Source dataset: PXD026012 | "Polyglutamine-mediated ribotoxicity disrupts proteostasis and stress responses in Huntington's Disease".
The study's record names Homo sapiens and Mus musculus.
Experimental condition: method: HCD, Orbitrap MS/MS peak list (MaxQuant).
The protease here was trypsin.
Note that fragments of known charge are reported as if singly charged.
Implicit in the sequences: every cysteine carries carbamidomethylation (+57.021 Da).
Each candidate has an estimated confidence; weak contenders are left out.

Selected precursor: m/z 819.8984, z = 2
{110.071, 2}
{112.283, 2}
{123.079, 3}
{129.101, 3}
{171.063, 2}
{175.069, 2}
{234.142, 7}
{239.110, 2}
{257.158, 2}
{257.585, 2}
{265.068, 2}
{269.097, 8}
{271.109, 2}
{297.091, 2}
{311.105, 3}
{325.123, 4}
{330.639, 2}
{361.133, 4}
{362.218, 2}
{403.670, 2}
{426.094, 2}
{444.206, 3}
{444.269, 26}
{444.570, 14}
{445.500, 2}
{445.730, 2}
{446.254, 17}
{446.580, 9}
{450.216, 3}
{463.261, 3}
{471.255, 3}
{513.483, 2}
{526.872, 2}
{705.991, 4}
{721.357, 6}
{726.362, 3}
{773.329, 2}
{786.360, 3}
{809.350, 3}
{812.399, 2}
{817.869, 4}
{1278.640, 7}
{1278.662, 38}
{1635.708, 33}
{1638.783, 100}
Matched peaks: y2 +SK 234.142, y4 +SE 450.216, y6 +YI 726.362, y11 1278.662, b2 +SS 175.069, b4 +AD 361.133, y1-H2O 129.101, prec 1638.783
Proposed peptide: SSADPQAQKYISESK (90%)
Modified residues: none
Molecular formula: C69H111N19O27
Bonds covered: 5 of 14
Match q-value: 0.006
Source protein: Heat shock 70 kDa protein 14 (Hspa14, Q99M31)
Species: Mus musculus
Neutral mass: 1637.782 Da